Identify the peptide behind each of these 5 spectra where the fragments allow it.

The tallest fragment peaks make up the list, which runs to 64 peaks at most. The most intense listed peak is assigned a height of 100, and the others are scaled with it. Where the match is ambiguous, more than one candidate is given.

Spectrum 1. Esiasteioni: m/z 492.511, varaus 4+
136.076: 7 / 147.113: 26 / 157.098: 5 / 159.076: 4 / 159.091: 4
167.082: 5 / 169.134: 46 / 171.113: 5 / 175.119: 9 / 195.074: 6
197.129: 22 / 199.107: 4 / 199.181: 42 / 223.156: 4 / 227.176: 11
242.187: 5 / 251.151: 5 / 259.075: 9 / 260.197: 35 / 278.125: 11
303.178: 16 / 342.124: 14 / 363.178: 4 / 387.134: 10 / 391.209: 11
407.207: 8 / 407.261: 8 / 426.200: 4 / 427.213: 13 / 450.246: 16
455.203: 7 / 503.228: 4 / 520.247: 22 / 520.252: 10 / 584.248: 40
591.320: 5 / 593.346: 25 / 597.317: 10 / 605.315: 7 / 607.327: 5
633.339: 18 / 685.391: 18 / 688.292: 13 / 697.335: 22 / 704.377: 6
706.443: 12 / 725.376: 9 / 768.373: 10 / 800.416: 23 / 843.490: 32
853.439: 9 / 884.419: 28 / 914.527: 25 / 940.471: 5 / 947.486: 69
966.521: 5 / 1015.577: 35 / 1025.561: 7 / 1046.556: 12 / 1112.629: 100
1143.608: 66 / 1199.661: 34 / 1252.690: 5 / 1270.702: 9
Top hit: M(ox)GHIELASPTAHIWFLK
Posterior probability: 98%
Calculated monoisotopic mass: 1966.0135 Da; Order not fixed by the main ion series: M1-H3, H12-I13, W14-F15
Interpreted peaks:
136.076: 7 "?" / 147.113: 26 "y1" / 157.098: 5 "?" / 159.076: 4 "int AS" / 159.091: 4 "W immonium"
167.082: 5 "?" / 169.134: 46 "?" / 171.113: 5 "int PT-CO" / 175.119: 9 "?" / 195.074: 6 "?"
197.129: 22 "?" / 199.107: 4 "int PT" / 199.181: 42 "?" / 223.156: 4 "int HI-CO" / 227.176: 11 "?"
242.187: 5 "y2-H2O" / 251.151: 5 "int HI" / 259.075: 9 "?" / 260.197: 35 "y2" / 278.125: 11 "b3-CH4SO"
303.178: 16 "?" / 342.124: 14 "b3" / 363.178: 4 "?" / 387.134: 10 "?" / 391.209: 11 "b4-CH4SO"
407.207: 8 "int PTAH" / 407.261: 8 "?" / 426.200: 4 "?" / 427.213: 13 "a4" / 450.246: 16 "?"
455.203: 7 "b4" / 503.228: 4 "?" / 520.247: 22 "?" / 520.252: 10 "b5-CH4SO" / 584.248: 40 "b5"
591.320: 5 "?" / 593.346: 25 "y4" / 597.317: 10 "?" / 605.315: 7 "?" / 607.327: 5 "?"
633.339: 18 "b6-CH4SO" / 685.391: 18 "?" / 688.292: 13 "?" / 697.335: 22 "b6" / 704.377: 6 "b7-CH4SO"
706.443: 12 "?" / 725.376: 9 "?" / 768.373: 10 "b7" / 800.416: 23 "?" / 843.490: 32 "y6"
853.439: 9 "?" / 884.419: 28 "?" / 914.527: 25 "y7" / 940.471: 5 "?" / 947.486: 69 "?"
966.521: 5 "?" / 1015.577: 35 "y8" / 1025.561: 7 "?" / 1046.556: 12 "?" / 1112.629: 100 "y9"
1143.608: 66 "?" / 1199.661: 34 "y10" / 1252.690: 5 "y11-H2O" / 1270.702: 9 "y11"

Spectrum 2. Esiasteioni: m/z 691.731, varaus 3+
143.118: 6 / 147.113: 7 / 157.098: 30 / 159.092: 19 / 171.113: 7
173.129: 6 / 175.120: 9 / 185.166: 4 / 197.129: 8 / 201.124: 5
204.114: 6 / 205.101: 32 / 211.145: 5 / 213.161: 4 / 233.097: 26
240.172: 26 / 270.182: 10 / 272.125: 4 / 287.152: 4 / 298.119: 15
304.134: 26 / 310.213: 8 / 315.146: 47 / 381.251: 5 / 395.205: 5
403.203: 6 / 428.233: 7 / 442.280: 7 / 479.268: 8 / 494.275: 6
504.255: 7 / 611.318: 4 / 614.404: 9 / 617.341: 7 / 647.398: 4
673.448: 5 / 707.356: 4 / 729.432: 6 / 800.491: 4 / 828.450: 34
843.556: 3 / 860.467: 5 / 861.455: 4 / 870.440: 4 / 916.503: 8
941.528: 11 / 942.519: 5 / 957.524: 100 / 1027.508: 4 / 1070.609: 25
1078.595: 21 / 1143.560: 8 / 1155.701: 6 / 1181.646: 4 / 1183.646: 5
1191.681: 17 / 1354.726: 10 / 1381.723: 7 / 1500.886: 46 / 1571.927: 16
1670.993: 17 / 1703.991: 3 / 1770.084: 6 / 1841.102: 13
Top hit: TMAVVAPLVLHLPAEEIAAK
Posterior probability: 99%
Calculated monoisotopic mass: 2072.1704 Da; Order not fixed by the main ion series: T1-M2, P7-V9, P13-A19
Interpreted peaks:
143.118: 6 "?" / 147.113: 7 "y1" / 157.098: 30 "?" / 159.092: 19 "?" / 171.113: 7 "?"
173.129: 6 "?" / 175.120: 9 "?" / 185.166: 4 "?" / 197.129: 8 "?" / 201.124: 5 "y2-NH3"
204.114: 6 "?" / 205.101: 32 "a2" / 211.145: 5 "?" / 213.161: 4 "?" / 233.097: 26 "b2"
240.172: 26 "?" / 270.182: 10 "int AVV" / 272.125: 4 "?" / 287.152: 4 "?" / 298.119: 15 "?"
304.134: 26 "b3" / 310.213: 8 "int PLV" / 315.146: 47 "?" / 381.251: 5 "int VAPL" / 395.205: 5 "?"
403.203: 6 "b4" / 428.233: 7 "?" / 442.280: 7 "?" / 479.268: 8 "?" / 494.275: 6 "?"
504.255: 7 "?" / 611.318: 4 "?" / 614.404: 9 "?" / 617.341: 7 "?" / 647.398: 4 "?"
673.448: 5 "?" / 707.356: 4 "?" / 729.432: 6 "?" / 800.491: 4 "?" / 828.450: 34 "y8"
843.556: 3 "?" / 860.467: 5 "?" / 861.455: 4 "?" / 870.440: 4 "?" / 916.503: 8 "?"
941.528: 11 "y9" / 942.519: 5 "?" / 957.524: 100 "?" / 1027.508: 4 "?" / 1070.609: 25 "?"
1078.595: 21 "y10" / 1143.560: 8 "?" / 1155.701: 6 "?" / 1181.646: 4 "?" / 1183.646: 5 "?"
1191.681: 17 "y11" / 1354.726: 10 "?" / 1381.723: 7 "?" / 1500.886: 46 "y14" / 1571.927: 16 "y15"
1670.993: 17 "y16" / 1703.991: 3 "?" / 1770.084: 6 "?" / 1841.102: 13 "y18"

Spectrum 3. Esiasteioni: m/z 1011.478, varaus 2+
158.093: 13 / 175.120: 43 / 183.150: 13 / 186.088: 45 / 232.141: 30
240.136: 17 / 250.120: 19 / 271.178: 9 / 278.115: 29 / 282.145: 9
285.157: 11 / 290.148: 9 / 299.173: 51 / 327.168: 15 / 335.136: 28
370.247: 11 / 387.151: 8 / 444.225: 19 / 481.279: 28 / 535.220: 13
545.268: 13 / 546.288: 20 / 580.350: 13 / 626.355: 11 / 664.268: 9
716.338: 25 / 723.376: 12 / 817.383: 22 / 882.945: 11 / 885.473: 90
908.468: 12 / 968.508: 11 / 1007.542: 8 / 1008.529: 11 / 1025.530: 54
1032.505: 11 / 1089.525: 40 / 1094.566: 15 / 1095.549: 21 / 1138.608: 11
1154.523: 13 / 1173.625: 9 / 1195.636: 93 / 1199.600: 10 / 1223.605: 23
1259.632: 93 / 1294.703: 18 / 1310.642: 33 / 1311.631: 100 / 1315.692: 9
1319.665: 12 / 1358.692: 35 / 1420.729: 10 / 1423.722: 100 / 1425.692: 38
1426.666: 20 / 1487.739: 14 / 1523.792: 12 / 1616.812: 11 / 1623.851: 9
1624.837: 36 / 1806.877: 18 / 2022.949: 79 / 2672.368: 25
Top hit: NYGAEEVGLGM(ox)PLEEIER
Posterior probability: 99%
Calculated monoisotopic mass: 2020.9412 Da; Order not fixed by the main ion series: N1-Y2, G8-L9, P12-E14, E15-E17
Interpreted peaks:
158.093: 13 "y1-NH3" / 175.120: 43 "y1" / 183.150: 13 "?" / 186.088: 45 "?" / 232.141: 30 "?"
240.136: 17 "?" / 250.120: 19 "a2" / 271.178: 9 "?" / 278.115: 29 "b2" / 282.145: 9 "?"
285.157: 11 "?" / 290.148: 9 "?" / 299.173: 51 "?" / 327.168: 15 "?" / 335.136: 28 "b3"
370.247: 11 "?" / 387.151: 8 "int GAEE" / 444.225: 19 "?" / 481.279: 28 "?" / 535.220: 13 "b5"
545.268: 13 "y9^2" / 546.288: 20 "y4" / 580.350: 13 "?" / 626.355: 11 "?" / 664.268: 9 "b6"
716.338: 25 "?" / 723.376: 12 "?" / 817.383: 22 "?" / 882.945: 11 "?" / 885.473: 90 "y7"
908.468: 12 "?" / 968.508: 11 "y8-CH4SO" / 1007.542: 8 "?" / 1008.529: 11 "?" / 1025.530: 54 "y9-CH4SO"
1032.505: 11 "y8" / 1089.525: 40 "y9" / 1094.566: 15 "?" / 1095.549: 21 "?" / 1138.608: 11 "y10-CH4SO"
1154.523: 13 "?" / 1173.625: 9 "?" / 1195.636: 93 "y11-CH4SO" / 1199.600: 10 "?" / 1223.605: 23 "?"
1259.632: 93 "y11" / 1294.703: 18 "y12-CH4SO" / 1310.642: 33 "?" / 1311.631: 100 "?" / 1315.692: 9 "?"
1319.665: 12 "?" / 1358.692: 35 "y12" / 1420.729: 10 "?" / 1423.722: 100 "?" / 1425.692: 38 "?"
1426.666: 20 "?" / 1487.739: 14 "y13" / 1523.792: 12 "?" / 1616.812: 11 "y14" / 1623.851: 9 "?"
1624.837: 36 "?" / 1806.877: 18 "?" / 2022.949: 79 "?" / 2672.368: 25 "?"

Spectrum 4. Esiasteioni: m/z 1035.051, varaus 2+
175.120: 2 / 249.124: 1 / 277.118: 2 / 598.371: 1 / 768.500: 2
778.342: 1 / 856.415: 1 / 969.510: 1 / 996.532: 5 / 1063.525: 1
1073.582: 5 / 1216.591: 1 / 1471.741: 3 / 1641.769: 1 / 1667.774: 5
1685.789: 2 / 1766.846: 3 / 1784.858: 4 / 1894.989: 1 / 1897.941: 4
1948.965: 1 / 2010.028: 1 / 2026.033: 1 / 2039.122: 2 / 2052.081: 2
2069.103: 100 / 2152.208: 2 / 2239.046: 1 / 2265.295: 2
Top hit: ASLVARPWDLGNVAAMLER
Posterior probability: 60%
Interpreted peaks:
175.120: 2 "y1" / 249.124: 1 "?" / 277.118: 2 "?" / 598.371: 1 "b6" / 768.500: 2 "?"
778.342: 1 "?" / 856.415: 1 "?" / 969.510: 1 "?" / 996.532: 5 "b9" / 1063.525: 1 "?"
1073.582: 5 "y10" / 1216.591: 1 "?" / 1471.741: 3 "y13" / 1641.769: 1 "?" / 1667.774: 5 "?"
1685.789: 2 "?" / 1766.846: 3 "?" / 1784.858: 4 "?" / 1894.989: 1 "b18" / 1897.941: 4 "?"
1948.965: 1 "?" / 2010.028: 1 "?" / 2026.033: 1 "?" / 2039.122: 2 "?" / 2052.081: 2 "?"
2069.103: 100 "precursor" / 2152.208: 2 "?" / 2239.046: 1 "?" / 2265.295: 2 "?"

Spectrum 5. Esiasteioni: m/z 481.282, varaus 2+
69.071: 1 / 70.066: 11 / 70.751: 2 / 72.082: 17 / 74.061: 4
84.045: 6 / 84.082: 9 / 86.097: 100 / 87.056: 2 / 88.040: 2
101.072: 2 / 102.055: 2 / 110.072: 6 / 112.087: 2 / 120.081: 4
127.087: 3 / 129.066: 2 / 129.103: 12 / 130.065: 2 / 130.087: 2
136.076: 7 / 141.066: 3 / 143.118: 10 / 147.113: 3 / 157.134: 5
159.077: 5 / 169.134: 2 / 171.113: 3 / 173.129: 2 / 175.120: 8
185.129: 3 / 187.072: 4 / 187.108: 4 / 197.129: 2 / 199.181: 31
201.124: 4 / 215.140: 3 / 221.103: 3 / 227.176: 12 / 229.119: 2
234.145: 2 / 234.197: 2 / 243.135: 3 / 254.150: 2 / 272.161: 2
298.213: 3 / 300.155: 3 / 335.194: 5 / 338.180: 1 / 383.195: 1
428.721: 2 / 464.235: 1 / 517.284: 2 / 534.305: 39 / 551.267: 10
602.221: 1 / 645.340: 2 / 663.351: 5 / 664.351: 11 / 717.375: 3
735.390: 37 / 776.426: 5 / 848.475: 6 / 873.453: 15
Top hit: LLALSETSK
Posterior probability: 99%
Calculated monoisotopic mass: 960.5492 Da; Order not fixed by the main ion series: none
Interpreted peaks:
69.071: 1 "?" / 70.066: 11 "?" / 70.751: 2 "?" / 72.082: 17 "?" / 74.061: 4 "T immonium"
84.045: 6 "E-H2O immonium" / 84.082: 9 "K-NH3 immonium" / 86.097: 100 "L/I immonium" / 87.056: 2 "?" / 88.040: 2 "?"
101.072: 2 "?" / 102.055: 2 "E immonium" / 110.072: 6 "?" / 112.087: 2 "?" / 120.081: 4 "?"
127.087: 3 "?" / 129.066: 2 "?" / 129.103: 12 "y1-H2O" / 130.065: 2 "?" / 130.087: 2 "y1-NH3"
136.076: 7 "?" / 141.066: 3 "?" / 143.118: 10 "?" / 147.113: 3 "y1" / 157.134: 5 "int LA-CO"
159.077: 5 "?" / 169.134: 2 "?" / 171.113: 3 "?" / 173.129: 2 "int LS-CO" / 175.120: 8 "?"
185.129: 3 "int LA" / 187.072: 4 "?" / 187.108: 4 "?" / 197.129: 2 "?" / 199.181: 31 "a2"
201.124: 4 "int LS" / 215.140: 3 "?" / 221.103: 3 "?" / 227.176: 12 "b2" / 229.119: 2 "?"
234.145: 2 "y2" / 234.197: 2 "?" / 243.135: 3 "?" / 254.150: 2 "int ALS-H2O" / 272.161: 2 "int ALS"
298.213: 3 "b3" / 300.155: 3 "?" / 335.194: 5 "y3" / 338.180: 1 "?" / 383.195: 1 "?"
428.721: 2 "?" / 464.235: 1 "y4" / 517.284: 2 "?" / 534.305: 39 "?" / 551.267: 10 "y5"
602.221: 1 "?" / 645.340: 2 "?" / 663.351: 5 "?" / 664.351: 11 "y6" / 717.375: 3 "y7-H2O"
735.390: 37 "y7" / 776.426: 5 "?" / 848.475: 6 "y8" / 873.453: 15 "?"

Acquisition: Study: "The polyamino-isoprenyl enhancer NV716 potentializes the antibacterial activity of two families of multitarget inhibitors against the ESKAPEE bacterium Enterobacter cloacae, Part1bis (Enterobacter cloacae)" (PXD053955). Species of origin: Enterobacter cloacae. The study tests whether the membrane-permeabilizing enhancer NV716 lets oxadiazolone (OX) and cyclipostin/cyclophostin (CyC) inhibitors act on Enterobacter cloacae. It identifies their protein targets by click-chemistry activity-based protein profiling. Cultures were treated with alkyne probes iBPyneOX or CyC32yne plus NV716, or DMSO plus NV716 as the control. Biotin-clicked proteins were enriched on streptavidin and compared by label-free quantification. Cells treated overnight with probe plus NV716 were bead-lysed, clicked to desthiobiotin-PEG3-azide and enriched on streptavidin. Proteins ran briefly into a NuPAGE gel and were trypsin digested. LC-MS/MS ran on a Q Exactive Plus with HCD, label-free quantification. Enzyme: trypsin. Instrument for these spectra: Q Exactive Plus. Note that fragments of known charge are reported as if singly charged.